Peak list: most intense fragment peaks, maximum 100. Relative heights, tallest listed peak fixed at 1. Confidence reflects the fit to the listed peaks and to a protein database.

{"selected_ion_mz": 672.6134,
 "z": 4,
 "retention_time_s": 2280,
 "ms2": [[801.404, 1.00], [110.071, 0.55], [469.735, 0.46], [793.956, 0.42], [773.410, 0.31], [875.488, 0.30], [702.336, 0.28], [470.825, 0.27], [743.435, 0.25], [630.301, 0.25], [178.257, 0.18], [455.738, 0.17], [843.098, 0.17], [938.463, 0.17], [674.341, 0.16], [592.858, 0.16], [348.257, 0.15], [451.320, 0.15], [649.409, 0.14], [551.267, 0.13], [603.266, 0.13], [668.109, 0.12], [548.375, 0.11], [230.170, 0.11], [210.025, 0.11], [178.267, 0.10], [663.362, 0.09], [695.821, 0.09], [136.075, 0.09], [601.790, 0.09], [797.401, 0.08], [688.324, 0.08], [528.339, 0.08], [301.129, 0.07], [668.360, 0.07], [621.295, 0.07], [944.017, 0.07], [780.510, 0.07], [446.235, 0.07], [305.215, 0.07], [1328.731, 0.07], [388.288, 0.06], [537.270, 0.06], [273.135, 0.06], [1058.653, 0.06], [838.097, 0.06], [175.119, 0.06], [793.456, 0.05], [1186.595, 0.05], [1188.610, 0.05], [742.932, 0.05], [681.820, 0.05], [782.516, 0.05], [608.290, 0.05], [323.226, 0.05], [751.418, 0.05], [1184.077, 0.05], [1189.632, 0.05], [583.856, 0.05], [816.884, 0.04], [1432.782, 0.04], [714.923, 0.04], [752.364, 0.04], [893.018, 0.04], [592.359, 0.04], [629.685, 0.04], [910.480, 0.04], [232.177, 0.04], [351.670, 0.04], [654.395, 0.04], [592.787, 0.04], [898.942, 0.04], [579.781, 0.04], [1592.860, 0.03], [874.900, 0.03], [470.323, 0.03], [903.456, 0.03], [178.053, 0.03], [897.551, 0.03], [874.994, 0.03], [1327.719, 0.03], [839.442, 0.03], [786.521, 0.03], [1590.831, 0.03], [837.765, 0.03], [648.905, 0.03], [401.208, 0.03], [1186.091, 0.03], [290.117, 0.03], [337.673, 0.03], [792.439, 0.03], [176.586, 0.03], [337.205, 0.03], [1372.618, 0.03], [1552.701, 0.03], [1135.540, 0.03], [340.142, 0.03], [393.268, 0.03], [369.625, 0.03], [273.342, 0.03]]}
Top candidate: RGQTC[Carbamidomethyl]VVHYTGMLEDGK[TMTpro]K[TMTpro]
Confidence: 99%
Alternatives: none found
Monoisotopic mass: 2686.4180 Da | Explained intensity: 64%
Ion assignments: {"110.07": "imm H", "136.08": "imm Y", "273.14": "int HY-CO", "290.12": "int TGM", "301.13": "int HY", "305.22": "whole tag", "351.67": "b6++", "401.21": "b7++", "451.32": "y1", "469.74": "b8++", "470.83": "y3++", "528.34": "y4++", "551.27": "b9++", "583.86": "y5-H2O++", "592.79": "b10-H2O++", "592.86": "y5++", "601.79": "b10++", "603.27": "b5", "621.30": "b11-H2O++", "629.69": "y11+++", "630.30": "b11++", "668.11": "precursor-H2O++++", "668.36": "precursor-NH3++++", "674.34": "a6", "695.82": "b12++", "702.34": "b6", "714.92": "y7++", "743.44": "y8++", "752.36": "b13++", "773.41": "a7", "793.96": "y9++", "801.40": "b7", "816.88": "b14++", "875.49": "y10++", "938.46": "b8", "944.02": "y11++", "1372.62": "b12-H2O"}

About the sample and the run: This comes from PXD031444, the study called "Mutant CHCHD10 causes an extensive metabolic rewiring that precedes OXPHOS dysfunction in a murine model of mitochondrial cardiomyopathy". Species of origin: Mus musculus. Sample details: material: heart. Enzymatic digestion was performed using trypsin. The mass spectrometer used was Orbitrap Fusion Lumos, with HCD as the fragmentation method.